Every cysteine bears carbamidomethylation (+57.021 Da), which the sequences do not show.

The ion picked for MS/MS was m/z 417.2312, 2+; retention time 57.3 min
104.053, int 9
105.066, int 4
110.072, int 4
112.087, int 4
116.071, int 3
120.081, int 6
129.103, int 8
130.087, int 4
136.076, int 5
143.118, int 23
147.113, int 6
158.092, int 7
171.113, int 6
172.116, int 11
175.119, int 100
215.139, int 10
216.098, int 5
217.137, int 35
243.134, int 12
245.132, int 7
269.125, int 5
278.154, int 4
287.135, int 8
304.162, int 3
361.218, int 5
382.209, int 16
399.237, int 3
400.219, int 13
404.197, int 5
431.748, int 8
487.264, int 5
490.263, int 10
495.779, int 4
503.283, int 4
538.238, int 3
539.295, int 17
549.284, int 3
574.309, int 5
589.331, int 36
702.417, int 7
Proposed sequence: MIVEVSR (0.98)
PTMs: none | Formula: C35H64N10O11S | Mass error: +0.2 ppm | Cleavages seen: 5 of 6 | Protein's organism: Homo sapiens | Residues the ladder does not order: V5-S6
Fragment ions:
m/z 175.119: y1
m/z 361.218: y3
m/z 490.263: y4
m/z 589.331: y5
m/z 702.417: y6
m/z 245.132: b2
m/z 158.092: y1-NH3
m/z 217.137: a2
m/z 104.053: imm(M)
m/z 112.087: imm(R-NH3)

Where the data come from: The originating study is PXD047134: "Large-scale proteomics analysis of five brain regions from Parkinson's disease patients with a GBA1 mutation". Organism of origin: Homo sapiens. Proteins were cut into peptides with trypsin. Peptides were fragmented with HCD and the spectra were recorded on Q Exactive HF.